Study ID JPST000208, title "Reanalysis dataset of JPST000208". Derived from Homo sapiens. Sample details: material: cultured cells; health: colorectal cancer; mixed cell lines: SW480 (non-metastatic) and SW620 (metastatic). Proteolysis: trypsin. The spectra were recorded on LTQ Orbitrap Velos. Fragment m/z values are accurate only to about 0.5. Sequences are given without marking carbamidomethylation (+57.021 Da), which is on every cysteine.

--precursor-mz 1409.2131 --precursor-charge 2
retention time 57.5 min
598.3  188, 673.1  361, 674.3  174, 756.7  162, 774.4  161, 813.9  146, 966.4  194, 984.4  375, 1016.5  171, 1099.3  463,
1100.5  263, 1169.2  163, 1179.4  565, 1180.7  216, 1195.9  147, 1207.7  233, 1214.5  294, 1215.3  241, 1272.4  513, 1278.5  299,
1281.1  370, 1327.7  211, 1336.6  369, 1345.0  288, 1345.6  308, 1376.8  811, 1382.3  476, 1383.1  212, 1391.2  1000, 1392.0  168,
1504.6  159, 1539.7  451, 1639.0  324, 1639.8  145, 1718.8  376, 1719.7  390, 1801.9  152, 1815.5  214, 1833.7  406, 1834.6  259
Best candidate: KKPEDSPSDDDVLIVYELTPTAEQK
Probability: 99%
PTMs: none
Precursor mass error: +5.3 ppm
Matched intensity: 55%
Cleavages seen: 13 of 24
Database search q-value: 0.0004
Source protein: E3 SUMO-protein ligase RanBP2 (RANBP2, P49792)
Position in protein: 2621-2645
Organism: Homo sapiens
Precursor neutral mass: 2816.412 Da
Annotated peaks:
598.3  188 [b5], 673.1  361 [y6], 674.3  174 [y6 iso1], 756.7  162 [?], 774.4  161 [y7], 813.9  146 [?], 966.4  194 [b9-H2O], 984.4  375 [b9], 1016.5  171 [y9], 1099.3  463 [b10],
1100.5  263 [b10 iso1], 1169.2  163 [?], 1179.4  565 [y10], 1180.7  216 [?], 1195.9  147 [?], 1207.7  233 [b22++], 1214.5  294 [b11], 1215.3  241 [b11 iso1], 1272.4  513 [?], 1278.5  299 [y11],
1281.1  370 [y23++], 1327.7  211 [?], 1336.6  369 [?], 1345.0  288 [?], 1345.6  308 [y24++], 1376.8  811 [?], 1382.3  476 [?], 1383.1  212 [?], 1391.2  1000 [?], 1392.0  168 [?],
1504.6  159 [y13], 1539.7  451 [b14], 1639.0  324 [?], 1639.8  145 [?], 1718.8  376 [y15], 1719.7  390 [y15 iso1], 1801.9  152 [b16], 1815.5  214 [?], 1833.7  406 [y16], 1834.6  259 [y16 iso1]